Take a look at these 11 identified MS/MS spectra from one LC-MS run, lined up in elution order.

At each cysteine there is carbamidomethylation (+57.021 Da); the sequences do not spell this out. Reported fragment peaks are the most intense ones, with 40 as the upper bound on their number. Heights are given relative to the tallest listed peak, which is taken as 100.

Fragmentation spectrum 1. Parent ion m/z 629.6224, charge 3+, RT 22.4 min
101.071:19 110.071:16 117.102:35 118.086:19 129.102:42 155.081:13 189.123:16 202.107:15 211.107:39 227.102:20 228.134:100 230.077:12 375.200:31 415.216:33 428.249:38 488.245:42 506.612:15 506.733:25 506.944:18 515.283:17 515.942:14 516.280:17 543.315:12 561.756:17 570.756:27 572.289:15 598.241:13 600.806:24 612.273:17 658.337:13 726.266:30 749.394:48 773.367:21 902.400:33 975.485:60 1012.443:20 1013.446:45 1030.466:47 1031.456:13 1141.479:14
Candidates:
* QAGDGEEGPAPEPHSPPSK	0.90
Precursor neutral mass: 1885.845 Da
Marked peaks: y4+ = 428.249, y5+ = 515.283, y7+ = 749.394, y7++ = 375.200, y9+ = 975.485, y9++ = 488.245, y11++ = 572.289, y12++ = 600.806, y1-H2O+ = 129.102, b8-H2O+ = 726.266, a1+ = 101.071, internal-GDG = 230.077, imm H = 110.071

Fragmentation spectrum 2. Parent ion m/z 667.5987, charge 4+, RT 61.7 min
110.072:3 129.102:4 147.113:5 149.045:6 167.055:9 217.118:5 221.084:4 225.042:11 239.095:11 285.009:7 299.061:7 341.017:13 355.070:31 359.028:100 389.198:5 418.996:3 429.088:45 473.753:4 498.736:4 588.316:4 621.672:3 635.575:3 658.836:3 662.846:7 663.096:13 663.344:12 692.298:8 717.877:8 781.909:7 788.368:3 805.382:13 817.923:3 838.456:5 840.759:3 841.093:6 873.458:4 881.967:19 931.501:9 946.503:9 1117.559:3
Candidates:
* QERDYLVSLQHQRQEQRPVEK selected as M+1	0.90
Precursor neutral mass: 2666.366 Da (M+1 peak)
Marked peaks: y1+ = 147.113, y11++ = 717.877, y12++ = 781.909, y13++ = 838.456, y14++ = 881.967, y14+++ = 588.316, y15++ = 931.501, b5+ = 692.298, b6+ = 805.382, b20+++ = 840.759, y1-H2O+ = 129.102, y14-NH3++ = 873.458, precursor-H2O++++ = 662.846, precursor-NH3++++ = 663.096, imm H = 110.072, precursor-NH3++++ isotope = 663.344, b20+++ isotope = 841.093

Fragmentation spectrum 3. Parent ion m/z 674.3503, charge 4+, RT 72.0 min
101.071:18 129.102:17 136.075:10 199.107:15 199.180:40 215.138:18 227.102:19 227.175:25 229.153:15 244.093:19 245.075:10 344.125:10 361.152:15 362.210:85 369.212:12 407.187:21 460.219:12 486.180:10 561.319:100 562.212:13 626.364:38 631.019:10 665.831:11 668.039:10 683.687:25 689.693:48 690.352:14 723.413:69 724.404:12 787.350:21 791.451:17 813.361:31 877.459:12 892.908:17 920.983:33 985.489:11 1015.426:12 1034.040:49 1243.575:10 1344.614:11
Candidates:
* ILQDSAPESGDAPRPPPAATPPERPK	0.90
Precursor neutral mass: 2693.372 Da
Marked peaks: y5+ = 626.364, y6+ = 723.413, y6++ = 362.210, y15++ = 791.451, y17++ = 877.459, y18++ = 920.983, y19++ = 985.489, y20++ = 1034.040, y20+++ = 689.693, b2+ = 227.175, y1-H2O+ = 129.102, a2+ = 199.180, internal-TP = 199.107, internal-PE = 227.102, internal-QD = 244.093, internal-PESGD = 486.180, imm Q = 101.071

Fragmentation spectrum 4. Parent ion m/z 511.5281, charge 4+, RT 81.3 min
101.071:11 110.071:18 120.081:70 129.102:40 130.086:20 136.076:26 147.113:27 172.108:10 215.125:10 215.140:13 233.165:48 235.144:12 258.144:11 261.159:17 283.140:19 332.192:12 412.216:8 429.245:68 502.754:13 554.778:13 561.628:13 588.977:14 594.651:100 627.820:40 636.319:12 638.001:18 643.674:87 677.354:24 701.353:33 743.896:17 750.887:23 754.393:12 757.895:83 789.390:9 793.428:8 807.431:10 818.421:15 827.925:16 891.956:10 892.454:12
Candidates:
* LFVSRHSARFSPEVPGQK selected as M+1	0.90
Precursor neutral mass: 2042.083 Da (M+1 peak)
Marked peaks: y1+ = 147.113, y3+ = 332.192, y4+ = 429.245, y4++ = 215.125, y15+++ = 561.628, y16+++ = 594.651, y17+++ = 643.674, b2+ = 261.159, b13++ = 757.895, b14++ = 807.431, y1-H2O+ = 129.102, y1-NH3+ = 130.086, y2-NH3+ = 258.144, y4-NH3+ = 412.216, a2+ = 233.165, internal-PGQ = 283.140, imm Q = 101.071, imm H = 110.071, imm F = 120.081

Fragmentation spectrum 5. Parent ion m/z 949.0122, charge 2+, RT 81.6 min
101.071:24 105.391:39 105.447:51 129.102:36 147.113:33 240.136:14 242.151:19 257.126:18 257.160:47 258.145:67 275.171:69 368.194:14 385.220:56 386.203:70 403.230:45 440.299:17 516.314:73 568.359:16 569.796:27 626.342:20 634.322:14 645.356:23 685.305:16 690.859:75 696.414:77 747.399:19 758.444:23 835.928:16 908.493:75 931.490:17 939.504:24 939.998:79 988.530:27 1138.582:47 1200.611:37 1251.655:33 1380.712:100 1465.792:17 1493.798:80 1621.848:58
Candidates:
* LLGRQQPDTELEIQQK selected as M+1	0.99
Precursor neutral mass: 1896.010 Da (M+1 peak)
Marked peaks: y1+ = 147.113, y2+ = 275.171, y3+ = 403.230, y4+ = 516.314, y5+ = 645.356, y6+ = 758.444, y8+ = 988.530, y10+ = 1200.611, b4+ = 440.299, b5+ = 568.359, b6+ = 696.414, b8+ = 908.493, b10+ = 1138.582, b10++ = 569.796, b11++ = 626.342, b12+ = 1380.712, b12++ = 690.859, b13+ = 1493.798, b13++ = 747.399, b14+ = 1621.848, y1-H2O+ = 129.102, y2-H2O+ = 257.160, y2-NH3+ = 258.145, y3-H2O+ = 385.220, y3-NH3+ = 386.203, a13+ = 1465.792, precursor-H2O++ = 939.504, precursor-NH3++ = 939.998, internal-IQ = 242.151, internal-QQ = 257.126, internal-PDTELE = 685.305, imm Q = 101.071

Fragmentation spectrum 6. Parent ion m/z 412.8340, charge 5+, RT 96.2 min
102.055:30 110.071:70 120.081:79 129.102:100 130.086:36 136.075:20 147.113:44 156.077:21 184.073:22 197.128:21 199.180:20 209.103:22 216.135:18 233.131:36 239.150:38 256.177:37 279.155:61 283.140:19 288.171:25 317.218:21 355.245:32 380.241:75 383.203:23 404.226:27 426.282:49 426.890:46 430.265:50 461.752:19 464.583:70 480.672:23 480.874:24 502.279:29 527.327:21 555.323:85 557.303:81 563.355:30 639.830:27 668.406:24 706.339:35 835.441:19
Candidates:
* VRVAELLLERDAHPNAAGK selected as M+1	0.99
Precursor neutral mass: 2059.134 Da (M+1 peak)
Marked peaks: y1+ = 147.113, y6+ = 557.303, y6++ = 279.155, y8++ = 383.203, y12++ = 639.830, y12+++ = 426.890, y13+++ = 464.583, y14+++ = 502.279, b2+ = 256.177, b3+ = 355.245, b4+ = 426.282, b5+ = 555.323, b6+ = 668.406, y1-H2O+ = 129.102, y1-NH3+ = 130.086, b2-NH3+ = 239.150, b2-NH3++ = 120.081, a5+ = 527.327, internal-AH = 209.103, internal-PNA = 283.140, imm E = 102.055, imm H = 110.071

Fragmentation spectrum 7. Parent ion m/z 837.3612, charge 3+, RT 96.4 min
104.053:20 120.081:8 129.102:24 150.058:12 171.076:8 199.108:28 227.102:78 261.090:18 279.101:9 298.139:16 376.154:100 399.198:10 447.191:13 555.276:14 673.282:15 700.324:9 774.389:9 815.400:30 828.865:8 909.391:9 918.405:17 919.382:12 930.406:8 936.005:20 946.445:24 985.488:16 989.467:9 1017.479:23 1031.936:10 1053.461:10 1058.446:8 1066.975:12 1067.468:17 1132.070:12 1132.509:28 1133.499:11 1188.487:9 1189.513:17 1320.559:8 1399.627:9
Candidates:
* RLNEGSSAMAN(+0.98)GMEEKEPEAPEM selected as M+2	0.90
Precursor neutral mass: 2509.062 Da (M+2 peak)
Marked peaks: y1+ = 150.058, y2+ = 279.101, y3+ = 376.154, y4+ = 447.191, y6+ = 673.282, y8+ = 930.406, y10+ = 1188.487, b8+ = 815.400, b9+ = 946.445, b10+ = 1017.479, b11+ = 1132.509, b12+ = 1189.513, b13+ = 1320.559, b17++ = 918.405, b20++ = 1066.975, y2-H2O+ = 261.090, b8-H2O++ = 399.198, b17-H2O++ = 909.391, b20-NH3++ = 1058.446, internal-EP-CO = 199.108, internal-EP = 227.102, internal-PEA = 298.139, imm M = 104.053, b20++ isotope = 1067.468

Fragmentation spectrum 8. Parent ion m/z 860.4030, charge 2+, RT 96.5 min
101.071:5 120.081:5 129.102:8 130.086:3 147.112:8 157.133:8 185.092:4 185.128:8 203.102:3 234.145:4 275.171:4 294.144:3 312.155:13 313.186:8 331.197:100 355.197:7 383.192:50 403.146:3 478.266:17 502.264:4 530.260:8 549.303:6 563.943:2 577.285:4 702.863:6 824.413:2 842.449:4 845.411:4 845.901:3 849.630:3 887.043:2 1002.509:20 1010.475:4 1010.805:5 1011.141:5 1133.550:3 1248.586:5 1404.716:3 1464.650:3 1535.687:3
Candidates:
* AIASEDMPNTLTEAEK	0.90
Precursor neutral mass: 1718.791 Da
Marked peaks: y1+ = 147.112, y5+ = 577.285, y9+ = 1002.509, y10+ = 1133.550, y11+ = 1248.586, y13+ = 1464.650, y14+ = 1535.687, b2+ = 185.128, y1-H2O+ = 129.102, y1-NH3+ = 130.086, a2+ = 157.133

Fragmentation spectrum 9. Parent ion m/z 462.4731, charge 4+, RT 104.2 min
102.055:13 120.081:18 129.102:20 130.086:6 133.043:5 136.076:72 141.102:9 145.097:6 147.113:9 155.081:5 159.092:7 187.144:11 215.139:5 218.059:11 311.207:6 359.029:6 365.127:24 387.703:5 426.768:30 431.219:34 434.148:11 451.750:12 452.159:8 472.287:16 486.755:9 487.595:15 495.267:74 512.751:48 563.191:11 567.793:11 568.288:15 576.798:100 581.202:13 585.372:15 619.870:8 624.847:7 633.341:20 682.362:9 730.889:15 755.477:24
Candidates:
* CGFSELYSWQRERK selected as M+1	0.99
Precursor neutral mass: 1845.863 Da (M+1 peak)
Marked peaks: y1+ = 147.113, y6++ = 451.750, y7++ = 495.267, y8++ = 576.798, y9++ = 633.341, b2+ = 218.059, b3+ = 365.127, b4+ = 452.159, b5+ = 581.202, y1-H2O+ = 129.102, y1-NH3+ = 130.086, y7-NH3++ = 486.755, y8-H2O++ = 567.793, y8-NH3++ = 568.288, b4-H2O+ = 434.148, b5-H2O+ = 563.191, a1+ = 133.043, imm E = 102.055, imm F = 120.081, imm Y = 136.076, imm W = 159.092

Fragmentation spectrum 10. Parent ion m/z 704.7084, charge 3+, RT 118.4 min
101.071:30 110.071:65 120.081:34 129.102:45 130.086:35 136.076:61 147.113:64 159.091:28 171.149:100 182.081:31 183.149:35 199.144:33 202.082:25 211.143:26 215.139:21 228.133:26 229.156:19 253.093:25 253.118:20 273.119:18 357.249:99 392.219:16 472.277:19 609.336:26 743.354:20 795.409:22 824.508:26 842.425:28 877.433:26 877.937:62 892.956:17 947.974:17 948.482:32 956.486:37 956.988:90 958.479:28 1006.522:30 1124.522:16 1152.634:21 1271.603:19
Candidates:
* VVQERLVQAEYWHDPIK selected as M+2	0.99
Precursor neutral mass: 2111.103 Da (M+2 peak)
Marked peaks: y1+ = 147.113, y3+ = 357.249, y4+ = 472.277, y5+ = 609.336, y6+ = 795.409, y7+ = 958.479, y15++ = 956.486, b2+ = 199.144, b7+ = 824.508, b10+ = 1152.634, b14++ = 877.433, y1-H2O+ = 129.102, y1-NH3+ = 130.086, y15-NH3++ = 947.974, a2+ = 171.149, internal-PI-CO = 183.149, internal-PI = 211.143, internal-VQ = 228.133, internal-HD = 253.093, imm Q = 101.071, imm H = 110.071, imm Y = 136.076, imm W = 159.091, b14++ isotope = 877.937, y15-NH3++ isotope = 948.482, y15++ isotope = 956.988

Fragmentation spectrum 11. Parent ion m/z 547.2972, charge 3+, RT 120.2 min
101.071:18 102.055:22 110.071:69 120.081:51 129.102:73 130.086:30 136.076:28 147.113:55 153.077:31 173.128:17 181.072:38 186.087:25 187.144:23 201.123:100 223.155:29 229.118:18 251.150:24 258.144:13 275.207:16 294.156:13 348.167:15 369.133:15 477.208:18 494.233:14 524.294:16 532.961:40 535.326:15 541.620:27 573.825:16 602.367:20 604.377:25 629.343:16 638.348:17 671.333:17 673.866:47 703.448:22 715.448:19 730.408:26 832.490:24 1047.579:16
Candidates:
* (+43.01)-HIAEVSQEVTRSLK	0.90
Precursor neutral mass: 1638.870 Da
Marked peaks: y1+ = 147.113, y5+ = 604.377, y6+ = 703.448, y7+ = 832.490, y9+ = 1047.579, y9++ = 524.294, y10++ = 573.825, y11++ = 638.348, y12++ = 673.866, y13++ = 730.408, b1+ = 181.072, b2+ = 294.156, b4+ = 494.233, y1-H2O+ = 129.102, y1-NH3+ = 130.086, y11-H2O++ = 629.343, a1+ = 153.077, precursor-NH3+++ = 541.620, internal-VT-CO = 173.128, internal-VT = 201.123, internal-EV = 229.118, imm Q = 101.071, imm E = 102.055, imm H = 110.071

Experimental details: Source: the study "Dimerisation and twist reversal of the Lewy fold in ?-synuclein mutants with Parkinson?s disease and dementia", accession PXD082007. The sample under study is from Homo sapiens. Sample conditions: material: brain; extract: sarkosyl-insoluble fraction; method: label-free LC-MS/MS, Q Exactive Plus. Digestion protease: trypsin. The data were collected using HCD fragmentation.